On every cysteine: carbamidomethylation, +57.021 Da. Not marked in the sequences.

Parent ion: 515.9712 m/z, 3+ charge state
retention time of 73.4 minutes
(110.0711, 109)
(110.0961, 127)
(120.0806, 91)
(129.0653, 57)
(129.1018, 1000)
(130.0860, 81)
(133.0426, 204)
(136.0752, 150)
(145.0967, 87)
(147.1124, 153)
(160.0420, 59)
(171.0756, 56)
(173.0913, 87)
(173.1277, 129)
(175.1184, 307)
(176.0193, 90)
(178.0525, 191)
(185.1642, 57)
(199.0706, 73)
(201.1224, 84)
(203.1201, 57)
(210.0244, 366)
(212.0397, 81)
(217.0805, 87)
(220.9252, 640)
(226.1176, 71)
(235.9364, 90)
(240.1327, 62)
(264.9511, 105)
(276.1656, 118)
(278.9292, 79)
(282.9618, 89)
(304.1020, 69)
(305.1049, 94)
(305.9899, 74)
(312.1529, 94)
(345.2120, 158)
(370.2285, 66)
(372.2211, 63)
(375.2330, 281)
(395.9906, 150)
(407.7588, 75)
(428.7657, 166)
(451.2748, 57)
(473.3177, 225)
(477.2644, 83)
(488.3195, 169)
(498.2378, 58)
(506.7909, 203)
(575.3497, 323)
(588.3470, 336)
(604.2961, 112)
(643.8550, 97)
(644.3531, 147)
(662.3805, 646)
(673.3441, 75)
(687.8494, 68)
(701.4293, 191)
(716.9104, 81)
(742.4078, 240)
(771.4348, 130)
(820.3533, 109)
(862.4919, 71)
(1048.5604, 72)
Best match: IKQKADSLSSLVTR
Est. probability: 99%
Next best: -
Elemental formula: C66H120N20O22; Calculated mass: 1544.8886 Da; Precursor error: +2.0 ppm; Explained intensity: 25%; Backbone bonds with an ion: 10 of 13; Source protein: Laminin subunit gamma-2 (LAMC2, Q13753); Position in protein: 874-887; Protein's organism: Homo sapiens; Neutral mass: 1544.892 Da; Order not shown by the fragments: K2-K4, A5-D6
Annotated peaks: y1 175.12, y2 276.17, y3 375.23, y4 488.32, y5 575.35, y12-H2O²⁺ 643.86, y12-NH3²⁺ 644.35, y6 662.38, y13²⁺ 716.91, b7 771.43, y8 862.49, y10 1048.56

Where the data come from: Species in the dataset: Homo sapiens and Mus musculus. Digest: trypsin. Instrument = Q Exactive.